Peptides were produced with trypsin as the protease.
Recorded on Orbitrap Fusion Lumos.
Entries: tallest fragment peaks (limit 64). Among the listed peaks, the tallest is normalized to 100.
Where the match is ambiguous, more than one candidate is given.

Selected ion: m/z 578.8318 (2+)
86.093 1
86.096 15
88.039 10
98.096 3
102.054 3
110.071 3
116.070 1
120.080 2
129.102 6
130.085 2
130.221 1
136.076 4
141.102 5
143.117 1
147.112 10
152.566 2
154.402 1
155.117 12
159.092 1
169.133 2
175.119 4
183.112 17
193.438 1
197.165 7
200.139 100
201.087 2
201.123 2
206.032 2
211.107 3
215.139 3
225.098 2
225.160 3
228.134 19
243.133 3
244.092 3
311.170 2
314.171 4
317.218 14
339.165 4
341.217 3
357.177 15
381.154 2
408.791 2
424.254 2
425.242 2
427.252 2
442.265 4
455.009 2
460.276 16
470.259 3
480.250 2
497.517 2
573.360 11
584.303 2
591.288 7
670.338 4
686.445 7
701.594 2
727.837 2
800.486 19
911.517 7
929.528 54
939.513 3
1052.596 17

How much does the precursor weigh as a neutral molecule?
Multiplying (m/z − 1.00728) by 2 gives a neutral mass of 1155.649 Da.

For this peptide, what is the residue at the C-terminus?
Lysine [K].

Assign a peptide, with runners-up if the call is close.
NIENLIE[+14.0157]GIK (confidence 0.90)

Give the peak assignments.
86.096 imm. L/I, 102.054 imm. E, 129.102 y1-H2O, 130.085 y1-NH3, 147.112 y1, 200.139 a2, 201.087 int. E[+14.0157]G, 211.107 b2-NH3, 215.139 int. IE-CO, 228.134 b2, 243.133 int. IE, 244.092 int. EN, 314.171 int. IE[+14.0157]G, 317.218 y3, 339.165 b3-H2O, 341.217 int. NLI, 357.177 b3, 427.252 int. LIE[+14.0157]G, 442.265 y4-H2O, 460.276 y4, 470.259 int. IENL, 573.360 y5, 584.303 b5, 686.445 y6, 800.486 y7, 911.517 y8-H2O, 929.528 y8

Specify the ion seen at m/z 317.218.
The signal at m/z 317.218 is annotated y3: the last 3 residues (GIK), charge 1+.

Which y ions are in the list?
y1, y3, y4, y5, y6, y7 and y8.

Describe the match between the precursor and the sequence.
The error is -0.8 ppm relative to the theoretical m/z of 578.8322.

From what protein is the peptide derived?
Acyltransferase (CTI18_07255, A0A2G8IC95), residues 20 to 29 (shared; other genes: 12).